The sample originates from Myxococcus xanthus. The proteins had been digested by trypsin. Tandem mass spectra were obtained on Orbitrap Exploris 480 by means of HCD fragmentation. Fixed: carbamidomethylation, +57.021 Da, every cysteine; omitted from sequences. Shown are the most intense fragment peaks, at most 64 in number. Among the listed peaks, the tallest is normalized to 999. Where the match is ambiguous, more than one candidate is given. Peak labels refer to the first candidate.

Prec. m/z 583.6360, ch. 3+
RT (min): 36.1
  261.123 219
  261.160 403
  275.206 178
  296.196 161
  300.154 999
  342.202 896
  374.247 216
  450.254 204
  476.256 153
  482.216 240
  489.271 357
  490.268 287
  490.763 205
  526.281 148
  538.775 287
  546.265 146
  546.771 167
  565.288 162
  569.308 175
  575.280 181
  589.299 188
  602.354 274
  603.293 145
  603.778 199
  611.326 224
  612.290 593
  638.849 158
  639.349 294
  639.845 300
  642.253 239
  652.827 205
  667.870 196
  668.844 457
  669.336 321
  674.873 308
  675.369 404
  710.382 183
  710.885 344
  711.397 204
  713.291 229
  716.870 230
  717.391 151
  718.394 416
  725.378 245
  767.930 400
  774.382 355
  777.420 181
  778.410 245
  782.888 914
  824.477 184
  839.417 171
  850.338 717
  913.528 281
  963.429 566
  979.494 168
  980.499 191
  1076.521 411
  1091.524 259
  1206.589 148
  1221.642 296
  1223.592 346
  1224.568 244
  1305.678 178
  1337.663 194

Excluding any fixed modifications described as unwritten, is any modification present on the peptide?
No, none.

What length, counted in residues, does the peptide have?
15 residues in total.

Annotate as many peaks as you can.
261.123 is y2 +QN, 642.253 is y5 +DHE, 713.291 is y6 +A, 850.338 is y7 +H, 963.429 is y8 +L, 482.216 is y8++, 1076.521 is y9 +I, 1223.592 is y10 +F, 612.290 is y10++, 668.844 is y11++ +L, 725.378 is y12++ +I, 782.888 is y13++ +D, 839.417 is y14++ +L, 300.154 is b3 +ALD, 603.293 is y10-H2O++, 603.778 is y10-NH3++, 716.870 is y12-NH3++, 774.382 is y13-NH3++, 342.202 is internal LDI, 374.247 is internal ILF, 489.271 is internal DILF

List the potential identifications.
ALDILFILHADHEQN 0.99